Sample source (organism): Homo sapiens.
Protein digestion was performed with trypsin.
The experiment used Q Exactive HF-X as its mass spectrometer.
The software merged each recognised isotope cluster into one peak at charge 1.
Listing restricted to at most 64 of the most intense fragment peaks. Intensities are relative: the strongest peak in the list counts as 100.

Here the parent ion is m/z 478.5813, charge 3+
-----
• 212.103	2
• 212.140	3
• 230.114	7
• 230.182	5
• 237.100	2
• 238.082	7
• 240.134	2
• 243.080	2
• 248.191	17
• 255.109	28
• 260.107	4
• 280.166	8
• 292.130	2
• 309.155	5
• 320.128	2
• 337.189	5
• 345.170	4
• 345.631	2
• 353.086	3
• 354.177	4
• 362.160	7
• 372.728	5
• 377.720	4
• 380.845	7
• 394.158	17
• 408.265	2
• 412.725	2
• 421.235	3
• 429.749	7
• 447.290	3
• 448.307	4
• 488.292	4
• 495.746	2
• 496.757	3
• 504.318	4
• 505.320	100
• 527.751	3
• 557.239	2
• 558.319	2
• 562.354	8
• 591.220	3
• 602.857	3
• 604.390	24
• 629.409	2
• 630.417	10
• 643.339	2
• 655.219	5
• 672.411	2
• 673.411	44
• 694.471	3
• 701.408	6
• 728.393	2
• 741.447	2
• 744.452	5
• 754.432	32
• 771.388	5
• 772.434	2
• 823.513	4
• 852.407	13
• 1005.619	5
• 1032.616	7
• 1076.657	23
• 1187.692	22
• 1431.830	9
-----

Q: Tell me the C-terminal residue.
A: It is lysine (K).

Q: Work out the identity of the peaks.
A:
248.191 → y2 +PK[Label:2H(4)]
448.307 → y4 +SL
562.354 → y6 +GG
694.471 → y7 +K[Label:2H(4)]
823.513 → y8 +E
260.107 → b2 +MQ
230.182 → y2-H2O
1005.619 → y10-H3PO4
1076.657 → y11-H3PO4
602.857 → y12-H3PO4++
643.339 → y12-NH3++
243.080 → b2-NH3

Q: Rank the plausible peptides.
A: MQAS[Phospho]IEK[Label:2H(4)]GGSLPK[Label:2H(4)] (prob. 99%)